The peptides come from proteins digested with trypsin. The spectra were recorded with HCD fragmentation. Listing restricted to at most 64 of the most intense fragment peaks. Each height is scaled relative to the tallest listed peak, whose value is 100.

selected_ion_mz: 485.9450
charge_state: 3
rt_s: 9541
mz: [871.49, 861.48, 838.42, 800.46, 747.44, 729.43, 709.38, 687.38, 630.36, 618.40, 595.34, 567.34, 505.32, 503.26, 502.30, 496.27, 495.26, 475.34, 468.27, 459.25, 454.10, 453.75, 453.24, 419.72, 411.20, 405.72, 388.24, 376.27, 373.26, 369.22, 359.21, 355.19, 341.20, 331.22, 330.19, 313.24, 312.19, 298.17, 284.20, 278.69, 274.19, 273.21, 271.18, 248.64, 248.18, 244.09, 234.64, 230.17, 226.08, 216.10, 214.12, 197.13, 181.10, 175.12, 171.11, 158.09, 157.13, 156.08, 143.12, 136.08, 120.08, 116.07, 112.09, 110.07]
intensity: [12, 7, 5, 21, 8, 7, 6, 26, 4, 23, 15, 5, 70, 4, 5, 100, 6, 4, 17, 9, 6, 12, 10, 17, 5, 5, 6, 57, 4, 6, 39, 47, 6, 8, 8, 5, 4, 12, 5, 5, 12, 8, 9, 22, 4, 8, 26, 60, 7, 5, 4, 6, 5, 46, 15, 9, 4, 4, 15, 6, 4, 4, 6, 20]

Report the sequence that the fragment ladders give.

At charge 3+, a precursor m/z of 485.9450 gives a neutral mass of 1454.813 Da.

From a start of water plus a proton (19.018), the y ions read from the C-terminal end:
y1 376.27: +357.25 = K(+229.16)
y2 505.32: +129.05 = E
y3 618.40: +113.08 = L/I
y4 747.44: +129.04 = E
y5 861.48: +114.04 = N
How far from the last y ion to MH+? 594.34 = an open gap

b series, N-terminal residue first, counted from a proton (1.007):
b1 359.21: +358.20 = E with the terminal +229.16
b2 496.27: +137.06 = H
b3 595.34: +99.07 = V
b4 709.38: +114.04 = N
b5 838.42: +129.04 = E
From the final b ion to the full peptide (MH+, water subtracted): 599.39 = an open gap

Matched to [+229.1629]-EHVNEIEK[+229.1629], 1454.813 Da calc. The masses do not tell L from I, so that choice is not read from the ladders.

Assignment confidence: very strong, 99%
Identified fragments:
m/z 110.07: imm H
m/z 214.12: int. VN
m/z 216.10: int. NE-CO
m/z 226.08: int. NE-H2O
m/z 230.17: tag ion
m/z 244.09: int. NE
m/z 248.64: b2(2+)
m/z 298.17: b3(2+)
m/z 331.22: a1
m/z 355.19: b4(2+)
m/z 359.21: b1
m/z 376.27: y1
m/z 411.20: b5-NH3(2+)
m/z 419.72: b5(2+)
m/z 468.27: a2
m/z 496.27: b2
m/z 505.32: y2
m/z 567.34: a3
m/z 595.34: b3
m/z 618.40: y3
m/z 709.38: b4
m/z 729.43: y4-H2O
m/z 747.44: y4
m/z 838.42: b5
m/z 861.48: y5